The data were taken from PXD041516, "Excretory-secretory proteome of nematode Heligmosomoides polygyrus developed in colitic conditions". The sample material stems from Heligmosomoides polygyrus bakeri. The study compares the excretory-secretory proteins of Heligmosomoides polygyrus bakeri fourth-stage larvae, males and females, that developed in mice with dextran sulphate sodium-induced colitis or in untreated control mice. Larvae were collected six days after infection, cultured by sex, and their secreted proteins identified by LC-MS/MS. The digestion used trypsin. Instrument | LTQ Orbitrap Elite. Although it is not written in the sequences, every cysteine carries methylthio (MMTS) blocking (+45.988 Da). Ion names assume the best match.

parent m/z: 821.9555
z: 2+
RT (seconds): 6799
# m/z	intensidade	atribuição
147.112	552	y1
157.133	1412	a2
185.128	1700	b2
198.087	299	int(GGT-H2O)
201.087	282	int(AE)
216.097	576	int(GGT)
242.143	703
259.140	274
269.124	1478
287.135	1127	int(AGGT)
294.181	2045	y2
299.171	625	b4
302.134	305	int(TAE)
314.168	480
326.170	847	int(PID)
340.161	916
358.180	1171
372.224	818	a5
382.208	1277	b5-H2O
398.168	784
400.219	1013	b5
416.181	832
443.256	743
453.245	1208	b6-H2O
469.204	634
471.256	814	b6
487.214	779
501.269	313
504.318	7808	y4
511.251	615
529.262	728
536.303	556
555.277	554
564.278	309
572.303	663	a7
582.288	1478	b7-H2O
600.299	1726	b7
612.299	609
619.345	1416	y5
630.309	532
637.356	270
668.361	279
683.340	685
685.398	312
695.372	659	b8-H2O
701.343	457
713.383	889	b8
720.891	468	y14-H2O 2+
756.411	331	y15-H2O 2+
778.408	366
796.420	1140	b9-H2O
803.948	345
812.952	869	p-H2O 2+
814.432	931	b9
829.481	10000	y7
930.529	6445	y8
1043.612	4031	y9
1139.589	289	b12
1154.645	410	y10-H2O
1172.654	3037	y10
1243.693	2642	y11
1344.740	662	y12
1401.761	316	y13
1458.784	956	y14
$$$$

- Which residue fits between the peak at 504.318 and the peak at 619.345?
  The match is aspartate (D): gap 115.027, residue mass 115.027.

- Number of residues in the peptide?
  Peptide length = 16 residues.

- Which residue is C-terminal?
  It is lysine (K).

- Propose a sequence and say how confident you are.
  LAGGTAELTPIDPIFK (very strong, 99%)